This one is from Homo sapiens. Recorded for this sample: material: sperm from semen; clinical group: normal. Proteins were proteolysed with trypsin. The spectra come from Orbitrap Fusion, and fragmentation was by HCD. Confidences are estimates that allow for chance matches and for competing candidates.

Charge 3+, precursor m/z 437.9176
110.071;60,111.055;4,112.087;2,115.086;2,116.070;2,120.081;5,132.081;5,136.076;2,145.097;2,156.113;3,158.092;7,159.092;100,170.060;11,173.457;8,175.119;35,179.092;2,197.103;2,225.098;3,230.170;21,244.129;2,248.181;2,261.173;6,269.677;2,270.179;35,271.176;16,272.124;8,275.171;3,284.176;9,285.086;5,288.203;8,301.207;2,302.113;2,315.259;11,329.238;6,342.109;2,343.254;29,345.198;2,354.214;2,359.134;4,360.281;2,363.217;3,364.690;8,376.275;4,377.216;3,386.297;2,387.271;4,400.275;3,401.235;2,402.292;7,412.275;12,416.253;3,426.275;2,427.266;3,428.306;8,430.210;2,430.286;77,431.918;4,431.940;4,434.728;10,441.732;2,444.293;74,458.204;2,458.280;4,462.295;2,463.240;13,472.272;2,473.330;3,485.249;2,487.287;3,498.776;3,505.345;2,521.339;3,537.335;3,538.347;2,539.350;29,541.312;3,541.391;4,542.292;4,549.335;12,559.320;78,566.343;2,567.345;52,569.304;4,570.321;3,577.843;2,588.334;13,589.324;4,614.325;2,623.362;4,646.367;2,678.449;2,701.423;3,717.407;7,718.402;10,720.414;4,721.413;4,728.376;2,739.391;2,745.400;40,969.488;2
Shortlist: {"(tmt)-ISHWDGVIR": "99%"}
Elemental formula: C57[13C]4H95N16[15N]O15 | Theoretical neutral mass: 1310.7298 Da | Error: +0.9 ppm | Bond coverage: 8 of 8 | Taxon: Homo sapiens | Observed mass: 1310.731 Da
Peaks accounted for: 110.071 (imm. H); 112.087 (imm. R-NH3); 158.092 (y1-NH3); 159.092 (imm. W); 175.119 (y1); 197.103 (int(SH-CO)); 225.098 (int(SH)); 230.170 (tag ion); 270.179 (int(GVI)); 271.176 (y2-NH3); 272.124 (int(DGV)); 275.171 (b3-H2O^2); 284.176 (b3^2); 288.203 (y2); 302.113 (int(WD)); 315.259 (a1); 343.254 (b1); 359.134 (int(WDG)); 364.690 (y6-NH3^2); 377.216 (b4^2); 387.271 (y3); 402.292 (a2); 412.275 (b2-H2O); 427.266 (y4-NH3); 430.286 (b2); 434.728 (b5^2); 441.732 (y7^2); 444.293 (y4); 458.204 (int(WDGV)); 463.240 (b6^2); 485.249 (y8^2); 539.350 (a3); 541.312 (y5-H2O); 542.292 (y5-NH3); 549.335 (b3-H2O); 559.320 (y5); 567.345 (b3); 728.376 (y6-NH3); 745.400 (y6); 969.488 (y8)